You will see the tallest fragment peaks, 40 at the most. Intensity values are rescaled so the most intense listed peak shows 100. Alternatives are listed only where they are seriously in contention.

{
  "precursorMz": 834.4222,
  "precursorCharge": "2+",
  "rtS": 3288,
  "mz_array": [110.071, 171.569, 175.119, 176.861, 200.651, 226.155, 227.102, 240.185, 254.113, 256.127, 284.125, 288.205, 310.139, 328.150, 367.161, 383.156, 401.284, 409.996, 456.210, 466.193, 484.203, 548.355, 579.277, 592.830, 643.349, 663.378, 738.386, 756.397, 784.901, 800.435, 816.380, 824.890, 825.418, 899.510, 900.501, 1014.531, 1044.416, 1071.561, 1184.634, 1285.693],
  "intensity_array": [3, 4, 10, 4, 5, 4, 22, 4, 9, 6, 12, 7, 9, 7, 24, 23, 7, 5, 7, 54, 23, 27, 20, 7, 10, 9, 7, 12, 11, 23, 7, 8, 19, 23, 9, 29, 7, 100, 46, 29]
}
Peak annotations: 110.071 = H immonium; 175.119 = y1; 227.102 = int(PE); 254.113 = b3; 284.125 = int(GPE); 288.205 = y2; 310.139 = int(PET-H2O); 328.150 = int(PET); 383.156 = b4; 401.284 = y3; 456.210 = a5; 466.193 = b5-H2O; 484.203 = b5; 548.355 = y4; 579.277 = b6-H2O; 592.830 = y10++; 643.349 = y11++; 663.378 = y5; 756.397 = y13++; 784.901 = y14++; 800.435 = y6; 825.418 = precursor-H2O++; 899.510 = y7; 1014.531 = y8; 1071.561 = y9; 1184.634 = y10; 1285.693 = y11
Peptide call: (ac)-GGPETLGDVHDFLLR
Conf.: confident, 99%
Chemical formula: C74H114N20O24 | Explained intensity: 86% | Bonds covered: 14 of 14 | From protein: Ferrochelatase, mitochondrial (FECH, P22830) | Residues: 77-91

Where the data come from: Source organism: Homo sapiens. Fragmentation type: HCD.